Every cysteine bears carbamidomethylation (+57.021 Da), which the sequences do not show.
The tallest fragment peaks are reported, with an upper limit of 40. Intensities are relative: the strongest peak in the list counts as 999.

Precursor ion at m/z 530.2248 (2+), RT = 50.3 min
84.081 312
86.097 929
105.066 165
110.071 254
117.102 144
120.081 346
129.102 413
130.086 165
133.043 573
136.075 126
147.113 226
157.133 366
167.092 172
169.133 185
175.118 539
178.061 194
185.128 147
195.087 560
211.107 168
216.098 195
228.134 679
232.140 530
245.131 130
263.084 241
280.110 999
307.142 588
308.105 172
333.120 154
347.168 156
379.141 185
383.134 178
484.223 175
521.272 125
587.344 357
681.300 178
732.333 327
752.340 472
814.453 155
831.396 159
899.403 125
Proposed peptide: CFACTICK
Confidence: almost certain, 99%
Formula: C43H70N12O13S3
Precursor mass error: +0.3 ppm
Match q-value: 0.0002
Precursor neutral mass: 1058.435 Da
Specificity: one end was not made by the enzyme
Assignments:
* 84.081 = imm(K-NH3)
* 86.097 = imm(L/I)
* 120.081 = imm(F)
* 129.102 = y1-H2O
* 130.086 = y1-NH3
* 133.043 = a1
* 147.113 = y1
* 280.110 = a2
* 307.142 = y2
* 308.105 = b2
* 333.120 = internal ACT
* 379.141 = b3
* 521.272 = y4
* 681.300 = y5
* 752.340 = y6
* 899.403 = y7

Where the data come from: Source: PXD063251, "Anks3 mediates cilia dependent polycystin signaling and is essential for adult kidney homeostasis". The sample was taken from Mus musculus. Recorded for this sample: strain: Pkd1 flox/flox; Pax8rtTA; TetOCre; material: primary kidney cell culture; extract: anti-Anks3 immunoprecipitate, 75 kDa gel band. Cleaved with trypsin. These spectra were measured on Q Exactive Plus.